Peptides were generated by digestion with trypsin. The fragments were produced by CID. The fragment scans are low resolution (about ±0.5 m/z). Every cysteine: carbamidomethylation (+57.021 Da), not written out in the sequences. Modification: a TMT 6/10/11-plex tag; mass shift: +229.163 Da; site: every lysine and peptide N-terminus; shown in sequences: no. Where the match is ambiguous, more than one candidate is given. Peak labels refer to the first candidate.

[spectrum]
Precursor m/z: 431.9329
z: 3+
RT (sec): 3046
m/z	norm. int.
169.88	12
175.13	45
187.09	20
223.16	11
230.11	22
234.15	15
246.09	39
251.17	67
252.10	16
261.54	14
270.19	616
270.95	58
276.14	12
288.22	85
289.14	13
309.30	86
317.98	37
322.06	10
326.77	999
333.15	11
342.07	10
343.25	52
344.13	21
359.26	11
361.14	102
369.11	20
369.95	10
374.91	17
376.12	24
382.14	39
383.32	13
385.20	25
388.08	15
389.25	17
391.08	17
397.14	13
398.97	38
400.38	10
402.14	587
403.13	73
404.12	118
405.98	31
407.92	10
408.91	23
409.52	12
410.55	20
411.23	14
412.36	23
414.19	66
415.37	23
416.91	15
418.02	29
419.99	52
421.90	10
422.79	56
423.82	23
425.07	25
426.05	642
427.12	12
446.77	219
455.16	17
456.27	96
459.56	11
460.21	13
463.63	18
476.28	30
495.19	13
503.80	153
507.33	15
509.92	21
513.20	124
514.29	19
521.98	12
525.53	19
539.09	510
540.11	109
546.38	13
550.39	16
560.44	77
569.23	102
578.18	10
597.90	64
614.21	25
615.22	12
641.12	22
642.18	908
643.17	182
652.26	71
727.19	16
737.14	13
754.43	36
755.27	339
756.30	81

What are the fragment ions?
- 326.77: y5++
- 642.18: b4
- 426.05: prec-H2O+++
- 270.19: y4++
- 402.14: y3
- 539.09: y4
- 755.27: b5
- 446.77: b6++
- 643.17: b4 13C
- 503.80: b7++
- 513.20: b3
- 540.11: y4 13C
- 456.27: b2
- 288.22: y2
- 756.30: b5 13C
- 560.44: b8++
- 403.13: y3 13C
- 652.26: y5
- 343.25: b1
- 175.13: y1
- 476.28: y8++
- 514.29: b3 13C

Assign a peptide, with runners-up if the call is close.
- LLGELHNLR (99%)